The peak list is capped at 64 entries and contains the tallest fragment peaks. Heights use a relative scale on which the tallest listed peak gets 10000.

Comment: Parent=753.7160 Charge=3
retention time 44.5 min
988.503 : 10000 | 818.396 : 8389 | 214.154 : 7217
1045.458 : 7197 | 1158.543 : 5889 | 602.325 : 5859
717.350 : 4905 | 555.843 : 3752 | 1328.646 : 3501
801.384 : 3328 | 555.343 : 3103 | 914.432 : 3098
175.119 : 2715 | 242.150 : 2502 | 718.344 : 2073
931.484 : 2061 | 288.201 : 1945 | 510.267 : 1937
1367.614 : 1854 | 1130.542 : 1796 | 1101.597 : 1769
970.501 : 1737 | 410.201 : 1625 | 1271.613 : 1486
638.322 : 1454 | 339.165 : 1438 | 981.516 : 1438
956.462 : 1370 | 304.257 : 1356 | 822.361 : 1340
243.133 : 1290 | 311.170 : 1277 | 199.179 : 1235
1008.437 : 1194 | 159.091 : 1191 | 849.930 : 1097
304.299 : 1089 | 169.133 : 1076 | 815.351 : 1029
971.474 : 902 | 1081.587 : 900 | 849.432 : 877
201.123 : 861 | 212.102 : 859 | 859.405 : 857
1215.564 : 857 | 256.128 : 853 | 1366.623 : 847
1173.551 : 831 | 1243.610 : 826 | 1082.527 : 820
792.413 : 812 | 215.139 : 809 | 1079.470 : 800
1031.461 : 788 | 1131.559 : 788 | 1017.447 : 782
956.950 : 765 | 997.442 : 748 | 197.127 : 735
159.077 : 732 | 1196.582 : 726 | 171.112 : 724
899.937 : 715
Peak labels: 988.503 -> y9, 818.396 -> y7, 1045.458 -> b9, 1158.543 -> b10, 602.325 -> y5, 717.350 -> y6, 1328.646 -> b12, 175.119 -> y1, 931.484 -> y8, 288.201 -> y2, 1130.542 -> a10, 1101.597 -> y10, 970.501 -> y9-H2O, 1271.613 -> b11, 243.133 -> int EI, 815.351 -> b7, 971.474 -> y9-NH3, 215.139 -> int LT, 197.127 -> int LT-H2O, 159.077 -> a2, 171.112 -> int LG
Best candidate: ADLDERDVMLLGLTDGQEIR (confidence 99%)
Modifications: none | Molecular formula: C94H159N27O35S | Mass error: +2.2 ppm | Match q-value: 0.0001 | Species: Toxoplasma gondii | Order taken from the database: A1-D7, V8-M9, G16-E18

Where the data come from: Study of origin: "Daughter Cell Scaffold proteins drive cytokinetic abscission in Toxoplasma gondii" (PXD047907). The sample under study is from Toxoplasma gondii GT1. The sample: material: tachyzoites. Enzyme used for proteolysis: trypsin. The measurements were made on Q Exactive.